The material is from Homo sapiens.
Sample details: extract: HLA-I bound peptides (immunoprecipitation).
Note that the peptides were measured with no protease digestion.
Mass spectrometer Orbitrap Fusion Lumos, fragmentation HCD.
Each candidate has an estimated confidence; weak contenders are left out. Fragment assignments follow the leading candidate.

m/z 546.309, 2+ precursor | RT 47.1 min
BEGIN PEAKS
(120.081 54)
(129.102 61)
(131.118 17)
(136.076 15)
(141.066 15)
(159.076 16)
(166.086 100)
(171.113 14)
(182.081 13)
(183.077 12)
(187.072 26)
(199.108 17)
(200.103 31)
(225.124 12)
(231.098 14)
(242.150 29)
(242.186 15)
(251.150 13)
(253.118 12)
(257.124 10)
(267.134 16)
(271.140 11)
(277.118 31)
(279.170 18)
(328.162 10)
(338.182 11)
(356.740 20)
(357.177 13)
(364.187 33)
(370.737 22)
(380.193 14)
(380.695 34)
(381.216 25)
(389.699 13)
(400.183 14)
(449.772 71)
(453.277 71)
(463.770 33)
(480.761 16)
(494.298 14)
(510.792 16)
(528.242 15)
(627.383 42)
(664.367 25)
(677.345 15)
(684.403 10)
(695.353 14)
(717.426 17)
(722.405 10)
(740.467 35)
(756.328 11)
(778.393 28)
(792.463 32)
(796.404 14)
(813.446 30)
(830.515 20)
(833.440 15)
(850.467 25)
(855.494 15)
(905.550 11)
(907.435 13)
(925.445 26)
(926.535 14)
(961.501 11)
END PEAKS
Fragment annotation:
166.086 y1 +F
279.170 y2 +L
664.367 y5 +KQE
792.463 y6 +K
905.550 y7 +L
453.277 y7++
510.792 y8++ +D
187.072 b2 +AD
684.403 b6
813.446 b7 +E
926.535 b8 +L
463.770 b8++
159.076 a2
120.081 Imm-F
Candidate sequences:
1. ADLKKQELF (firm)
Modified residues: none
Calculated monoisotopic mass: 1090.6023 Da
Explained intensity: 31%
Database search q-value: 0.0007
Order not fixed by the main ion series: K5-Q6